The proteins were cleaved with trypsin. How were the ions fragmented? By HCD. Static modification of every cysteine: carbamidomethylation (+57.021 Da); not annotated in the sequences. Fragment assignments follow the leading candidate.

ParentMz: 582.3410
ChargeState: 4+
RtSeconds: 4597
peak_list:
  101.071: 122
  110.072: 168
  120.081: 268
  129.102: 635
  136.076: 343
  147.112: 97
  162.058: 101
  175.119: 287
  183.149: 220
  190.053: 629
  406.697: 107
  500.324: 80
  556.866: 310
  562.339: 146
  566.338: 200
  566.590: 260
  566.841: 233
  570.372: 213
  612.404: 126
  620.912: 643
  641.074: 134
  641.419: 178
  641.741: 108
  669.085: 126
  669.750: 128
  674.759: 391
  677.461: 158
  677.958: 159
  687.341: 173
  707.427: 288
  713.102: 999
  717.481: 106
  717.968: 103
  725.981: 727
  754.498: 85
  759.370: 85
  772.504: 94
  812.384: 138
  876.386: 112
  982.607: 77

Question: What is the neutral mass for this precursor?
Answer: 2325.335 Da. Working: subtract the proton mass 1.00728 from the m/z, then multiply by 4.

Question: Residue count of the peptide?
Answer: Length: 20 residues.

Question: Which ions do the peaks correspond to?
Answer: 175.119: y1, 772.504: y7, 500.324: y9^2, 556.866: y10^2, 620.912: y11^2, 677.461: y12^2, 725.981: y13^2, 641.074: y17^3, 674.759: y18^3, 713.102: y19^3, 190.053: b1, 876.386: b7, 754.498: y7-H2O, 982.607: y9-NH3, 612.404: y11-NH3^2, 812.384: b7-CH4SO, 162.058: a1, 566.338: parent-CH4SO^4, 101.071: imm. Q, 566.590: parent-CH4SO^4 isotope, 566.841: parent-CH4SO^4 2nd isotope, 677.958: y12^2 isotope

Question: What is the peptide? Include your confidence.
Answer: (ac)-M(ox)DTSRVQPIKLARVTKVLGR
Probability correct: 99%